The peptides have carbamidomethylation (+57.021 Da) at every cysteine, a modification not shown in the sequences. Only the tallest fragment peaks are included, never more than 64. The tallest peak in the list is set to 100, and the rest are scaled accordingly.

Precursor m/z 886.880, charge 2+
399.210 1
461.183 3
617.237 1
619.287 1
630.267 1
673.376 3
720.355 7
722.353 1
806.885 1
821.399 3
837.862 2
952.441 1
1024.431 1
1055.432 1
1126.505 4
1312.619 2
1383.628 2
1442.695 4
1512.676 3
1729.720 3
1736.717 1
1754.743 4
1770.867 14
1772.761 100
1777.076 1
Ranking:
#1 TCQAWSSMTPHSHSR: 90%
Modified residues: only the fixed ones
Molecular formula: C72H109N25O24S2
Calculated mass: 1771.7519 Da
Share of listed intensity explained: 72%
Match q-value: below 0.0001
Protein's organism: Homo sapiens
Neutral mass: 1771.745 Da
Fragment annotation: 399.210 -> y3, 461.183 -> b4, 720.355 -> y6, 821.399 -> y7, 952.441 -> y8, 1126.505 -> y10, 1383.628 -> y12, 1772.761 -> p

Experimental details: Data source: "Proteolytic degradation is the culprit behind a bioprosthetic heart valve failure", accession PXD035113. Organism(s): Homo sapiens. The proteins were cleaved with trypsin. Acquisition instrument: maXis.